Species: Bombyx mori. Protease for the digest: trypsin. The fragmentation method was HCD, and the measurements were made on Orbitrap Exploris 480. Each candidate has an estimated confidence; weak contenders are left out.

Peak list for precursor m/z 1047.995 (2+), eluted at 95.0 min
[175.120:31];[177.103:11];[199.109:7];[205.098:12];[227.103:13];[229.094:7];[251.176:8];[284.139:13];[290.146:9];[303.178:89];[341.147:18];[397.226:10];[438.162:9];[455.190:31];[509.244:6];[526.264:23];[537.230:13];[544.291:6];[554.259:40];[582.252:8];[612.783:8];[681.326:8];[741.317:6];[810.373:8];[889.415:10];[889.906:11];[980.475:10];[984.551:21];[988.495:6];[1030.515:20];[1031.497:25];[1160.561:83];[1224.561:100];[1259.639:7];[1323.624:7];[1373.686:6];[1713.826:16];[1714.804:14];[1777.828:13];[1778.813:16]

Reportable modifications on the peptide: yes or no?
Yes, it is modified: oxidation on M10.

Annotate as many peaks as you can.
  175.120 y1 +R
  290.146 y2 +D
  582.252 y4 +YE
  681.326 y5 +V
  810.373 y6 +E
  980.475 y8 +GL
  1224.561 y10 +PM[Oxidation]
  612.783 y10++
  1323.624 y11 +V
  1777.828 y15
  889.415 y15++
  205.098 b2 +GF
  1160.561 y10-CH4SO
  1259.639 y11-CH4SO
  397.226 b4-H2O
  526.264 b5-H2O
  177.103 a2
  341.147 int(PEN)
  455.190 int(PENN)
  554.259 int(PENNV)

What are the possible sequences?
GFIPENNVPM[Oxidation]GLEVYEDR, 99%

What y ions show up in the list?
y1, y2, y4, y5, y6, y8, y10, y11 and y15.

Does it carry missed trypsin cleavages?
No, none.

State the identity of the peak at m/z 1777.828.
Peak at m/z 1777.828, assigned y15: the last 15 residues (PENNVPMGLEVYEDR), charge 1+.